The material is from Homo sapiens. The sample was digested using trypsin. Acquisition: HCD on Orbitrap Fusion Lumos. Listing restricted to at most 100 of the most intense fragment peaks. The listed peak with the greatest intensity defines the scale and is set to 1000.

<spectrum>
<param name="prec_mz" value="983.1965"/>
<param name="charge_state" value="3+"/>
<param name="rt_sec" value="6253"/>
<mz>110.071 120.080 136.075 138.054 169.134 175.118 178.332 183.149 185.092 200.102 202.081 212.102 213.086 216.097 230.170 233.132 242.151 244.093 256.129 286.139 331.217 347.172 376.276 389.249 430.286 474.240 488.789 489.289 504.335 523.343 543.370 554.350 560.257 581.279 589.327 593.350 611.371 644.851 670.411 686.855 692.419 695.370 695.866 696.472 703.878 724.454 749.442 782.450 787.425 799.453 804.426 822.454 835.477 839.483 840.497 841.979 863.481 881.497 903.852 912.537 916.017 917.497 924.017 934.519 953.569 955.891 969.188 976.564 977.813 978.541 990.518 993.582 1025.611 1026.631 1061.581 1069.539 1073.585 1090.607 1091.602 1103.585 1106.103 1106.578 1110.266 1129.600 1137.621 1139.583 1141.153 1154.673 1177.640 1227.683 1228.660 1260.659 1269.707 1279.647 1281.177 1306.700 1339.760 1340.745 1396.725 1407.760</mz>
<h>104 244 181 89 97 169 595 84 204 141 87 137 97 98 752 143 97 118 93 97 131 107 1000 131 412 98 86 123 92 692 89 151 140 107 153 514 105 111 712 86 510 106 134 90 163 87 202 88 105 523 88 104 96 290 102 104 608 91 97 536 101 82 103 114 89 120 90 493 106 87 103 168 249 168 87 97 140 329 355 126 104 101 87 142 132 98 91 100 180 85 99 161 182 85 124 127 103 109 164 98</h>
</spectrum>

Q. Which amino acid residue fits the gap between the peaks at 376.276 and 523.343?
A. The separation is 147.067, consistent with phenylalanine (F) at residue mass 147.068.

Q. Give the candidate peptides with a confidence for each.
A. [+229.1629]-TVYVGNLNSQTTTADQLLEFFK[+229.1629]
Probability correct: 99%

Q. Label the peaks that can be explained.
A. 376.276 (y1) | 230.170 (intact tag) | 670.411 (y3) | 523.343 (y2) | 863.481 (b6) | 912.537 (y5) | 799.453 (y4) | 593.350 (b3) | 692.419 (b4) | 976.564 (b7) | 430.286 (b2) | 1091.602 (b8 13C) | 1090.607 (b8) | 120.080 (imm. F) | 749.442 (b5) | 136.075 (imm. Y) | 1177.640 (b9) | 1073.585 (b8-NH3) | 331.217 (b1) | 244.093 (DQ internal) | 216.097 (SQ internal) | 242.151 (QL internal) | 202.081 (NS internal)

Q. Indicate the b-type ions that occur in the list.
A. b1, b2, b3, b4, b5, b6, b7, b8 and b9.